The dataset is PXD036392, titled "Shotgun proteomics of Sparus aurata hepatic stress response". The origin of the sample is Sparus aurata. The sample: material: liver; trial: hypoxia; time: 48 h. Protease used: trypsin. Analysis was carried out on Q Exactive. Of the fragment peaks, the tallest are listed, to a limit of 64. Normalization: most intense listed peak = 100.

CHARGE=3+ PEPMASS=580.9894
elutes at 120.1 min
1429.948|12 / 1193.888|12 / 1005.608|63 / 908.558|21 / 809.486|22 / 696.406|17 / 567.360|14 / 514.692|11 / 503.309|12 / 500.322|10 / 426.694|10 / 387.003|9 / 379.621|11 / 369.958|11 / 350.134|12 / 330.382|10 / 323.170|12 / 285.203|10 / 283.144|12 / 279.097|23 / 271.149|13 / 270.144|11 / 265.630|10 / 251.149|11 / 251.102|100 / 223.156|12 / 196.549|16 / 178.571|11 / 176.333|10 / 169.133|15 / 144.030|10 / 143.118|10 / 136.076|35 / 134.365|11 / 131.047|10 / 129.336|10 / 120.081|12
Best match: DYAVSTVPVLEGLHLK
Assignment confidence: 0.90
Chemical formula: C80H129N19O24 | Matched intensity: 55% | Backbone bonds with an ion: 7 of 15 | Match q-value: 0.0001 | Protein match: Dimethylarginine dimethylaminohydrolase 1 (DDAH1, A0A671Y2H0) | Residues: 157-172 | Protein's organism: Sparus aurata | Residues whose order the peaks leave open: D1-Y2, V4-V7, G12-K16
Assigned peaks: Y immonium 136.076, LH-CO internal 223.156, a(2) 251.102, LH internal 251.149, b(2) 279.097, b(3) 350.134, y(9)²⁺ 503.309, y(5) 567.360, y(6) 696.406, y(7) 809.486, y(8) 908.558, y(9) 1005.608